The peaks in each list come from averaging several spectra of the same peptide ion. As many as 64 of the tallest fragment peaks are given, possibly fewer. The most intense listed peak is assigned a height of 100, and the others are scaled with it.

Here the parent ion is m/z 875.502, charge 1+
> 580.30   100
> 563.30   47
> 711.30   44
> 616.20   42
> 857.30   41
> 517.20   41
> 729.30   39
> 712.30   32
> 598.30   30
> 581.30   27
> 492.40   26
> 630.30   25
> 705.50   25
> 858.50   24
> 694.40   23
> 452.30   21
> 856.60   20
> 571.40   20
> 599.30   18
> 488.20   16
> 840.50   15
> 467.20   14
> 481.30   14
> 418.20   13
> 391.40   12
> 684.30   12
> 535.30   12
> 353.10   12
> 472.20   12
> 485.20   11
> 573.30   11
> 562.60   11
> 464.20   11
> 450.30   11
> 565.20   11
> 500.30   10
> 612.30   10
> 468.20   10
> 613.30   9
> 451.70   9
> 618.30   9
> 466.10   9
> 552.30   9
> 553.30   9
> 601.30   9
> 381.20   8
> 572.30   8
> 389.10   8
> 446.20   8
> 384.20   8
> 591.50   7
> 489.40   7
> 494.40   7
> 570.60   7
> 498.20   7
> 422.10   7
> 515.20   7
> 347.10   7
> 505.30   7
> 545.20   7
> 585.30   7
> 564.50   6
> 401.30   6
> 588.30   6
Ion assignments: 391.40 = y3; 492.40 = y4; 705.50 = y6; 598.30 = b6; 729.30 = b7; 467.20 = b5-H2O; 580.30 = b6-H2O; 711.30 = b7-H2O; 581.30 = b6-H2O 13C
Best match: GLNVTIMK [firm]
PTMs: none
Theoretical neutral mass: 874.4946 Da
Share of listed intensity explained: 30%
Backbone bonds with an ion: 5 of 7
Protein: CTP synthase (pyrG, P0A7E5)
Residues: 33-40
Order not fixed by the main ion series: G1-L2, N3-V4

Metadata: The sample under study is from Escherichia coli. The peptide ions were fragmented by CID. Fragments were measured at unit resolution, so match them within 0.5 m/z.